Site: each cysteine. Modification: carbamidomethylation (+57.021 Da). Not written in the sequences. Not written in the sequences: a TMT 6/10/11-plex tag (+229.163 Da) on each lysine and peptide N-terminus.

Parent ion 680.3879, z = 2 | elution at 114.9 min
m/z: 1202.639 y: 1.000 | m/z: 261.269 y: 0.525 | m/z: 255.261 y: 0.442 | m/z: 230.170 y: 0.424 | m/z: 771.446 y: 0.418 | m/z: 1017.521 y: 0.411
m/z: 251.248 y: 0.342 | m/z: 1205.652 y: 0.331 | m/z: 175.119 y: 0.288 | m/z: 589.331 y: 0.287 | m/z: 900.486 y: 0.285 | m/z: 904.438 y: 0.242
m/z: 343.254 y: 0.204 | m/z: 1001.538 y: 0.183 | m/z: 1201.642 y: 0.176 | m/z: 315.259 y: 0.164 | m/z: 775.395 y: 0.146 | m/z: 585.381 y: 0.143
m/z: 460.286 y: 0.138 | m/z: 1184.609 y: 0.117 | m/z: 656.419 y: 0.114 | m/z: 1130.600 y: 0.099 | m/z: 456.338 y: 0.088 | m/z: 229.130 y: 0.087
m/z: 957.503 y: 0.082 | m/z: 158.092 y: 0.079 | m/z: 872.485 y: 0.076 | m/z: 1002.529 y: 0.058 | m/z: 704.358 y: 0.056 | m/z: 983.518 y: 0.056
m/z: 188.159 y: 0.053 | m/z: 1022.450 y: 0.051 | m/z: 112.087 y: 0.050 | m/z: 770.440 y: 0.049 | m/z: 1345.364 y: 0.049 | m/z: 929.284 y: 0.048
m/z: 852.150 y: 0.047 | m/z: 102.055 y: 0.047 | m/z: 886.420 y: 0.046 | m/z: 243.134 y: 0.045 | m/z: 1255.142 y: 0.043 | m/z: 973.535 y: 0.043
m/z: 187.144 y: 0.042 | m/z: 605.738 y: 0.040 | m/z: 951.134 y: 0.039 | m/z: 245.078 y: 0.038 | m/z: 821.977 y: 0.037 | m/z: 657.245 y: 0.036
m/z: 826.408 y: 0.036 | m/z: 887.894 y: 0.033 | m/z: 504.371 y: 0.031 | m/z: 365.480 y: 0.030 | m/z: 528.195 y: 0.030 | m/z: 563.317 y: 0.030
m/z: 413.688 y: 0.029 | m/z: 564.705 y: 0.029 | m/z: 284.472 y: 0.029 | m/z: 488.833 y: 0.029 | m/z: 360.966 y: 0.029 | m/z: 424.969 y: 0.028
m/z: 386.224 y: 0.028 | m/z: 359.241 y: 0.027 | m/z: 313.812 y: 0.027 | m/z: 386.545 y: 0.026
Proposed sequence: LIEADETLAR
Reliability: very strong, 99%
PTMs: only the fixed ones; Molecular formula: C56[13C]4H103N14[15N]O20; Calculated mass: 1358.7608 Da; Intensity explained: 49%; Backbone bonds with an ion: 8 of 9; Protein match: Receptor-interacting serine/threonine-protein kinase 1 (MGAL_10B040088, A0A8B6D6Q9)
Ion assignments:
  102.06 immonium E
  112.09 immonium R-NH3
  158.09 y_1-NH3+
  175.12 y_1+
  229.13 y_2-NH3+
  230.17 intact tag
  243.13 int(IE)
  245.08 int(DE)
  315.26 a_1+
  343.25 b_1+
  359.24 y_3+
  456.34 b_2+
  460.29 y_4+
  585.38 b_3+
  589.33 y_5+
  656.42 b_4+
  704.36 y_6+
  771.45 b_5+
  775.40 y_7+
  886.42 y_8-H2O+
  900.49 b_6+
  904.44 y_8+
  973.54 a_7+
  983.52 b_7-H2O+
  1001.54 b_7+
  1017.52 y_9+

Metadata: Source species: Mytilus galloprovincialis. Sample conditions: run type: fraction series; material: gills; mixed conditions: control, solvent control (acetone) and TDCPP 10 µg/L at 7 and 28 days; extract: high pH reversed-phase peptide fraction; fraction: fraction 1. Protein digestion was performed with trypsin. What were the spectra measured on? LTQ Orbitrap Elite.